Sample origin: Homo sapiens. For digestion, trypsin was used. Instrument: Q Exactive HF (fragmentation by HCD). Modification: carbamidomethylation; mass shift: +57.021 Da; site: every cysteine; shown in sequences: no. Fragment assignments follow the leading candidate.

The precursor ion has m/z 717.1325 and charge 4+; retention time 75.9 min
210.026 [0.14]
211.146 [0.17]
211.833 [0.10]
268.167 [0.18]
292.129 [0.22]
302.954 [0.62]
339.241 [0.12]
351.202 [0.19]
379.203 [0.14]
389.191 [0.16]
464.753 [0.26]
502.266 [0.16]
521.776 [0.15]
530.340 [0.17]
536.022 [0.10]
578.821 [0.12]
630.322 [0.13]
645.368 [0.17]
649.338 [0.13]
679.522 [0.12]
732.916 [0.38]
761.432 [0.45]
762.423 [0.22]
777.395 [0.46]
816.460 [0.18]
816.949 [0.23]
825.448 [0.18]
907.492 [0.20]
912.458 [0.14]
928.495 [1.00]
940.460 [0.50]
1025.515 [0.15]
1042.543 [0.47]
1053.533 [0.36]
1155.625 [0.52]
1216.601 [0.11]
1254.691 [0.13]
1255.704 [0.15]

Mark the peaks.
530.340 [y4+], 645.368 [y5+], 928.495 [y7+], 464.753 [y7++], 1042.543 [y8+], 521.776 [y8++], 1155.625 [y9+], 1254.691 [y10+], 732.916 [y12++], 761.432 [y13++], 825.448 [y14++], 649.338 [b5+], 777.395 [b6+], 940.460 [b7+], 1053.533 [b8+], 1216.601 [b9+], 1025.515 [y8-NH3+], 816.460 [y14-H2O++], 816.949 [y14-NH3++], 912.458 [a7+], 211.146 [int(PI)], 268.167 [int(GPI)], 292.129 [int(QY)], 502.266 [int(PQYL)], 630.322 [int(PQYLQ)], 1255.704 [y10+ isotope]

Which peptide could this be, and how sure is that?
- FPQYLQYLYQGPIVLNPWDQVKR (prob. 0.98)